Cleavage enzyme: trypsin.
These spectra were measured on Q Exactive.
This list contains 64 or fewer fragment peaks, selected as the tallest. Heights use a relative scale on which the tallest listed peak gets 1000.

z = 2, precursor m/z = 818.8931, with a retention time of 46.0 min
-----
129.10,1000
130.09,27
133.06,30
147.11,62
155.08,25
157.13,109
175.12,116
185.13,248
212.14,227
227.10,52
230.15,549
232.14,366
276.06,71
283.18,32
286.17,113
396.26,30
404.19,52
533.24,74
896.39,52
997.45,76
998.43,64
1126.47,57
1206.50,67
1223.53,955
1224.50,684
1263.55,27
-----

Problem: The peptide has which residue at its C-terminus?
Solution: Arginine [R].

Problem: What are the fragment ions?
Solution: 157.13 = a2 | 175.12 = y1 | 185.13 = b2 | 212.14 = TK-H2O internal | 227.10 = PE internal | 230.15 = TK internal | 232.14 = y2 | 286.17 = b3 | 396.26 = b4-H2O | 404.19 = y4 | 533.24 = y5 | 1126.47 = y10 | 1206.50 = y11-NH3 | 1223.53 = y11

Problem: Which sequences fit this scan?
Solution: LATKPETSFEEGDGR (very strong)

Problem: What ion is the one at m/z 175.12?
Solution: Ion y1 is the peak at m/z 175.12: the last residue (R), charge 1+.